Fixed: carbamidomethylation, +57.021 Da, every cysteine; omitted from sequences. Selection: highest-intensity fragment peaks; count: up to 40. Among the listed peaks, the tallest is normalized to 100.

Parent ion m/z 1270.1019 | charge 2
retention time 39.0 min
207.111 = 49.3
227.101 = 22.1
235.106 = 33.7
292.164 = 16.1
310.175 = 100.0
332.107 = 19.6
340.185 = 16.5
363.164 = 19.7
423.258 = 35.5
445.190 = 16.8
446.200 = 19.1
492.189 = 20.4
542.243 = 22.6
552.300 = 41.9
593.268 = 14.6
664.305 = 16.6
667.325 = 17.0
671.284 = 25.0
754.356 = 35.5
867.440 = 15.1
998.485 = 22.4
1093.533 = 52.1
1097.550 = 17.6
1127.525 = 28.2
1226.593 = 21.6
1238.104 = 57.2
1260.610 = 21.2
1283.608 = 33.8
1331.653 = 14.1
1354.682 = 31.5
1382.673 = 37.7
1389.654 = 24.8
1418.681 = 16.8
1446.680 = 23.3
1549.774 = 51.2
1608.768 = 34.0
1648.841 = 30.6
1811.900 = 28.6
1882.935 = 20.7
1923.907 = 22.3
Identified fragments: {"207.11": "a2", "227.10": "int PE", "235.11": "b2", "292.16": "y2-H2O", "310.18": "y2", "332.11": "int SDE", "340.19": "int PEI", "363.16": "b4", "423.26": "y3", "445.19": "int EISD", "446.20": "b5-CH4SO", "492.19": "b5-H2O", "542.24": "int PEISD", "552.30": "y4", "593.27": "b6-CH4SO", "664.31": "b7-CH4SO", "667.33": "y5", "671.28": "int PEISDE", "754.36": "y6", "867.44": "y7", "1093.53": "y9", "1226.59": "y21++", "1238.10": "prec-CH4SO++", "1283.61": "b12-CH4SO", "1382.67": "b13-CH4SO", "1418.68": "a13", "1446.68": "b13", "1549.77": "y13", "1608.77": "b15-CH4SO", "1648.84": "y14", "1811.90": "y15", "1882.94": "y16", "1923.91": "b18-CH4SO"}
Likeliest peptide: SFAGM(ox)FAYVSNRVPEISDELYK, secure, 99%
PTMs: oxidation on M5; Formula: C115H171N27O36S; Mass error: -8.2 ppm; Source protein: 3-hydroxyacyl-CoA dehydrogenase, NAD-binding (Fjoh_4753, A5FAL7); Protein positions: 364-385; Organism: Flavobacterium johnsoniae; Precursor neutral mass: 2538.189 Da

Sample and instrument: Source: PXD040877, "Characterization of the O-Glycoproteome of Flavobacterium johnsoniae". The biological source of the sample is Flavobacterium johnsoniae UW101. The digestion used trypsin. Instrument used: Orbitrap Fusion Lumos.